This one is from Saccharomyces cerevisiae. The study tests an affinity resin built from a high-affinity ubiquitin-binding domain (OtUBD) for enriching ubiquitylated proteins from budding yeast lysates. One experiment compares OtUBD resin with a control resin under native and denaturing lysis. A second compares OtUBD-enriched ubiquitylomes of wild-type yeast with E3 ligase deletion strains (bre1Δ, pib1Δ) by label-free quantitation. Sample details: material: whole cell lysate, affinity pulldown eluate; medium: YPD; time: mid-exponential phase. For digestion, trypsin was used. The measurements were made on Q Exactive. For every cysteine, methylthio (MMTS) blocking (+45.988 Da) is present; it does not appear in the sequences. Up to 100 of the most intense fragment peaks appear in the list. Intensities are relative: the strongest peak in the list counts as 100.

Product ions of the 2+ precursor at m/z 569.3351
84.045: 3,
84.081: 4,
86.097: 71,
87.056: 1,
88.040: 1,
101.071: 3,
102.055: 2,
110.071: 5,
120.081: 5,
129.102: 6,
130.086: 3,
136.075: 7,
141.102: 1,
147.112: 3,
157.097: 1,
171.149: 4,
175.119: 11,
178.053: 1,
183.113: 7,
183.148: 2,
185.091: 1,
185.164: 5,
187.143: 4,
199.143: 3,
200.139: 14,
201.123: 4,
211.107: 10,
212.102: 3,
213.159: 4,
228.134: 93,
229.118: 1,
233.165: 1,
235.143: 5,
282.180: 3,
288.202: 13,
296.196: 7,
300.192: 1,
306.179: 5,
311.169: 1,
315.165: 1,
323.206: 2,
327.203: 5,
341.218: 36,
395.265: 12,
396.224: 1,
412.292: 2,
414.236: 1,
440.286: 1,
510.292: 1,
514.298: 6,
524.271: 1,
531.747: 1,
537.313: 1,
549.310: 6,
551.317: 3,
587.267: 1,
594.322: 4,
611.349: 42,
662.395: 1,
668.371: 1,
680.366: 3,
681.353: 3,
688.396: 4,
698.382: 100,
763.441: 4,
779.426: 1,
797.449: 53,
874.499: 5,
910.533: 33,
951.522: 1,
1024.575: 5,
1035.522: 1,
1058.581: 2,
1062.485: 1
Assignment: INLVSPPELR (99%)
Modifications: none
Matched intensity: 80%
Bond coverage: 8 of 9
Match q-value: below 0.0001
Taxon: Saccharomyces cerevisiae
Measured neutral mass: 1136.656 Da
Order not fixed by the main ion series: P7-E8
Peaks accounted for: {"immonium E-H2O": 84.045, "immonium L/I": 86.097, "immonium N": 87.056, "immonium E": 102.055, "SP-CO internal": 157.097, "y1": 175.119, "SP internal": 185.091, "LV-CO internal": 185.164, "a2": 200.139, "b2-NH3": 211.107, "LV internal": 213.159, "b2": 228.134, "LVS-H2O internal": 282.180, "y2": 288.202, "LVS internal": 300.192, "y5(2+)": 306.179, "b3-H2O": 323.206, "NLV internal": 327.203, "b3": 341.218, "a4": 412.292, "NLVS internal": 414.236, "b4": 440.286, "b5-NH3": 510.292, "y4": 514.298, "y5-NH3": 594.322, "y5": 611.349, "y6-H2O": 680.366, "y6-NH3": 681.353, "y6": 698.382, "y7": 797.449, "y8": 910.533, "y9": 1024.575}